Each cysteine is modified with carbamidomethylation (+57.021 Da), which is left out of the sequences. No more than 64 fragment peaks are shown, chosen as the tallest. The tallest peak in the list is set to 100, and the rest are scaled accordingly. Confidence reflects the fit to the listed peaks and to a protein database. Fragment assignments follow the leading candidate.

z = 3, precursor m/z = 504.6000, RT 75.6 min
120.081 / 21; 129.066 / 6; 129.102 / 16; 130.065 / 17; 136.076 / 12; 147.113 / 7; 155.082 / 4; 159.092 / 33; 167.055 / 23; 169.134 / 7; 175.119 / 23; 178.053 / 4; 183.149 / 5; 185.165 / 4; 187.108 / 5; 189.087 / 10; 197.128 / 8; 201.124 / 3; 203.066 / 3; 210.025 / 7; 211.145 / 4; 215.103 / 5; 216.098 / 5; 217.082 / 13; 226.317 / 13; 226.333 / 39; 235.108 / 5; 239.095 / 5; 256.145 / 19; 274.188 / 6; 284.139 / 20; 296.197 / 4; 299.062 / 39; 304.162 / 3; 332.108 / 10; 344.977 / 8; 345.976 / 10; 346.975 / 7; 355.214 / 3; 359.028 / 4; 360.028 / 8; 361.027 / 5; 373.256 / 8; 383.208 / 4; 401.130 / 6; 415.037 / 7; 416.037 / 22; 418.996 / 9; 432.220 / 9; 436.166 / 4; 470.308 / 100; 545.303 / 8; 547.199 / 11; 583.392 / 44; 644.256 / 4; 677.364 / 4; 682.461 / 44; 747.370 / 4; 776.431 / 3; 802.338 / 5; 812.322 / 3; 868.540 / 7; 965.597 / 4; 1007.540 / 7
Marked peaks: 175.119 y1+, 274.188 y2+, 373.256 y3+, 470.308 y4+, 583.392 y5+, 682.461 y6+, 868.540 y7+, 965.597 y8+, 217.082 b2+, 332.108 b3+, 547.199 b5+, 644.256 b6+, 401.130 b4-H2O+, 812.322 b7-H2O+, 189.087 a2+, 169.134 int(PV-CO), 183.149 int(LP-CO), 197.128 int(PV), 203.066 int(DS), 211.145 int(LP), 216.098 int(SQ), 256.145 int(PW-CO), 284.139 int(PW), 296.197 int(PVV), 383.208 int(PWV), 159.092 imm(W)
Match: TDDSQPWVLPVVR
Est. probability: 99%
Modifications: none | Elemental formula: C68H106N18O21 | Monoisotopic mass: 1510.7780 Da | Explained intensity: 52% | Neutral mass: 1510.778 Da

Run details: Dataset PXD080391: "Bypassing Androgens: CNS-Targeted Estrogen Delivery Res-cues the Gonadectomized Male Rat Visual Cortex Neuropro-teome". The sample was prepared from Rattus norvegicus. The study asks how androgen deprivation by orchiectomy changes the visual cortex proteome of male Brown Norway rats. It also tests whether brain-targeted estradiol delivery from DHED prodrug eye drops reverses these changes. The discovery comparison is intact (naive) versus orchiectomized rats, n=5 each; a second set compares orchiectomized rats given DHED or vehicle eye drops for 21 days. Conditions of this sample: strain: Brown Norway; material: visual cortex. enzyme=trypsin. The instrument in this experiment was Orbitrap Exploris 480.